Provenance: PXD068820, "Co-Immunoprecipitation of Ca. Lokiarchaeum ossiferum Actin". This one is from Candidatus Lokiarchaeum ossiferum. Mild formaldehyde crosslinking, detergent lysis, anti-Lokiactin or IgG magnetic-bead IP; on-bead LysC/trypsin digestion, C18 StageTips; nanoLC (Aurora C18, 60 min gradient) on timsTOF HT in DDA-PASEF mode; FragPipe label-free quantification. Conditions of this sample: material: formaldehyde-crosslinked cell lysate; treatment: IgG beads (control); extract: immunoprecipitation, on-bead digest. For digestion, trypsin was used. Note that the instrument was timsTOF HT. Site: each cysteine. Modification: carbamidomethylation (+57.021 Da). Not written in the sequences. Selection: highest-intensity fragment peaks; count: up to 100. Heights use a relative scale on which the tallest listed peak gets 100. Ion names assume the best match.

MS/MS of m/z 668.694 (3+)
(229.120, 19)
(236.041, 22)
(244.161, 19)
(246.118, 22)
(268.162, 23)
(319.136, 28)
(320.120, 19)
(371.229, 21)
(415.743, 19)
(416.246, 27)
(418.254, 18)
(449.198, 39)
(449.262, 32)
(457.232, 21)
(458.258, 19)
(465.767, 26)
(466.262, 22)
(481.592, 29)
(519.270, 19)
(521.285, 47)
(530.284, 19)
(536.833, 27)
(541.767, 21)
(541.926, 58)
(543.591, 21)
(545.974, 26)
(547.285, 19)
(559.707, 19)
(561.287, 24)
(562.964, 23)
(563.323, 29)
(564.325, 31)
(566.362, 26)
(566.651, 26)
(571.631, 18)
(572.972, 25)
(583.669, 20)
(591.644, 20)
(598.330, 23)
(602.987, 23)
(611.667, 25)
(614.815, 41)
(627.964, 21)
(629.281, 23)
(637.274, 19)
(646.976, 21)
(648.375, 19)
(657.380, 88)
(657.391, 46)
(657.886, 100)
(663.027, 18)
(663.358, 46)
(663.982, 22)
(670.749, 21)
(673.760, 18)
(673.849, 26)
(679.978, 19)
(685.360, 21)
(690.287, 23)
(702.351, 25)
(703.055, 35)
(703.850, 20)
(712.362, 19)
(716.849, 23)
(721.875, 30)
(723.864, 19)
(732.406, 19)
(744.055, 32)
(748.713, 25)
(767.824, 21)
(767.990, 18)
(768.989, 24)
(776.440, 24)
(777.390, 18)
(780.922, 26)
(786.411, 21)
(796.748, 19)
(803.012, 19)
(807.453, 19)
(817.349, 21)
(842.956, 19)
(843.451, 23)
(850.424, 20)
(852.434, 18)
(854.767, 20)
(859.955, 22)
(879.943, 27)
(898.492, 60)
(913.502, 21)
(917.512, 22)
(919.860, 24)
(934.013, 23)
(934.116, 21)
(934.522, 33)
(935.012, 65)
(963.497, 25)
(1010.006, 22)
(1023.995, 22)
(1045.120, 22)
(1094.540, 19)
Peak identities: 416.246: y4, 563.323: y5 +F, 850.424: y8 +TAD, 963.497: y9 +L, 614.815: y11(2+) +HQ, 898.492: y16(2+), 934.013: y17(2+) +A, 663.358: b6, 776.440: b7 +I, 913.502: b8 +H, 521.285: b9(2+) +Q, 843.451: b15(2+), 712.362: b13-H2O(2+), 786.411: b14-NH3(2+), 663.027: precursor-NH3(3+), 934.522: y17(2+) isotope
First choice: HALVQNIHQLTADFPATK
Estimated confidence: very strong
Formula: C90H142N26O26; Monoisotopic mass: 2003.0589 Da; Backbone bonds with an ion: 10 of 17; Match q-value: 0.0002; From protein: VWFA domain-containing protein (NEF87_003241, A0ABY6HU61); Position in protein: 152-169; Observed mass: 2003.060 Da; Stretches of unproven order: L3-N6, T11-D13, A16-K18